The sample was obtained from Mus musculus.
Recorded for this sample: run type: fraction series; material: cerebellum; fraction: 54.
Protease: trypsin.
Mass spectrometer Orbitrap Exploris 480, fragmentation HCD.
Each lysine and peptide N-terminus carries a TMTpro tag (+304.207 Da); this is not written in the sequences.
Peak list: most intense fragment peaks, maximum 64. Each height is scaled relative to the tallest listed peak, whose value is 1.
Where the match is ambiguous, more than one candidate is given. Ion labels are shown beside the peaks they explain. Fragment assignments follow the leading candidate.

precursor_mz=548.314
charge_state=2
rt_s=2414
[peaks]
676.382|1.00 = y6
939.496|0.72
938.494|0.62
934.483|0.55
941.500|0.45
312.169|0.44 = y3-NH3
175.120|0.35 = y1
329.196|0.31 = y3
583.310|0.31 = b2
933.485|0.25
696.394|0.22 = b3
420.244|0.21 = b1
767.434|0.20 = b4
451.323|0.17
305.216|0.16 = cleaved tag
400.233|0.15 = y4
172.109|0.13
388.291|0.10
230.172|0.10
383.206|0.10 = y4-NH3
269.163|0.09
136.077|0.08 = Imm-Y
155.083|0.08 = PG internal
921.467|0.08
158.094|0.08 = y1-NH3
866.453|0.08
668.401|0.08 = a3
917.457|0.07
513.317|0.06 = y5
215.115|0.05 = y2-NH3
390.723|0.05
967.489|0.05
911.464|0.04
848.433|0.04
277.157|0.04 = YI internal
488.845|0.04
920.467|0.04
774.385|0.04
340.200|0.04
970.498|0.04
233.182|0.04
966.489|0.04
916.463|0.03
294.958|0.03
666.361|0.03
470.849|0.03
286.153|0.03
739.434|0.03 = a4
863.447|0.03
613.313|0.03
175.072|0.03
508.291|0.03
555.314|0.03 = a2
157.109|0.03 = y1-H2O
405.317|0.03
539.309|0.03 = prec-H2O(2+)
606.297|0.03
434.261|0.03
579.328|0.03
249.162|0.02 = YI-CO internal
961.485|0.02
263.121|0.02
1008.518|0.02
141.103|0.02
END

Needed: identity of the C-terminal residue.
Arginine (R)

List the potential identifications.
DYIAPGR
Confidence: confident

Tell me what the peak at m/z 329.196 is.
The identity of the m/z 329.196 peak is y3: the last 3 residues (PGR), charge 1+.

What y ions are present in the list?
y1, y3, y4, y5 and y6.